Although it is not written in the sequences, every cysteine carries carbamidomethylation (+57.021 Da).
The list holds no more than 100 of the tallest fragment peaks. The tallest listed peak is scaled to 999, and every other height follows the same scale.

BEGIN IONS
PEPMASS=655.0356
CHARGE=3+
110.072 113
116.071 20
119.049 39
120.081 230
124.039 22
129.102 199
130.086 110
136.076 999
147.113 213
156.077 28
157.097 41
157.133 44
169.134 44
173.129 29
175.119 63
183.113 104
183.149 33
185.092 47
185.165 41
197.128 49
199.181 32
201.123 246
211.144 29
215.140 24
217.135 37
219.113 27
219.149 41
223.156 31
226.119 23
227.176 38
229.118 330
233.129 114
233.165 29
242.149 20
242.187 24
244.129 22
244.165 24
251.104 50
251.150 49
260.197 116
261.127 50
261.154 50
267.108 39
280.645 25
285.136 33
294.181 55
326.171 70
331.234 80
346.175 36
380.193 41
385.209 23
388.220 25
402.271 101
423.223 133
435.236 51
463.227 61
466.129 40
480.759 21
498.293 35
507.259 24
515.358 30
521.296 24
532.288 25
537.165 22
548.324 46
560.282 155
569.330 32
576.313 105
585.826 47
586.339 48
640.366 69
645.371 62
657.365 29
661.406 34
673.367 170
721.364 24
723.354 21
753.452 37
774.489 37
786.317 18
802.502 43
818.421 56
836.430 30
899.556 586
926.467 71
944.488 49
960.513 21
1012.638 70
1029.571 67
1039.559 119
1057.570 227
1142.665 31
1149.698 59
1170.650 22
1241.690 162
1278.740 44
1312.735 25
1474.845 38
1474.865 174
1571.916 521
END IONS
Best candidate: IDYPPVEHLPSSLIAALK
Assignment confidence: 0.99
Calculated mass: 1962.0826 Da
Precursor error: +1.2 ppm
Bonds covered: 13 of 17
Precursor neutral mass: 1962.085 Da
Stretches of unproven order: I1-D2, P5-V6, S11-L13
Ion assignments: 110.072 imm(H), 129.102 y1-H2O, 130.086 y1-NH3, 136.076 imm(Y), 147.113 y1, 157.097 internal PS-CO, 169.134 internal PV-CO, 183.149 internal LP-CO, 185.092 internal PS, 197.128 internal PV, 199.181 internal LI-CO, 201.123 a2, 211.144 internal LP, 223.156 internal HL-CO, 227.176 internal LI, 229.118 b2, 242.187 y2-H2O, 251.150 internal HL, 260.197 y2, 267.108 internal EH, 294.181 internal PPV, 326.171 internal PVE, 331.234 y3, 380.193 internal EHL, 385.209 internal LPSS, 402.271 y4, 423.223 internal PPVE, 435.236 internal HLPS, 463.227 internal PVEH, 498.293 internal PSSLI, 515.358 y5, 560.282 internal PPVEH, 569.330 internal PSSLIA, 576.313 internal PVEHL, 673.367 internal PPVEHL, 802.502 y8, 899.556 y9, 1012.638 y10, 1149.698 y11, 1278.740 y12, 1474.865 y14, 1571.916 y15

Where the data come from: Species in the dataset: Spodoptera frugiperda and Trichoplusia ni. Proteins were cut into peptides with trypsin. Multiply charged fragments may be listed at their singly charged m/z, since the data were charge-deconvoluted.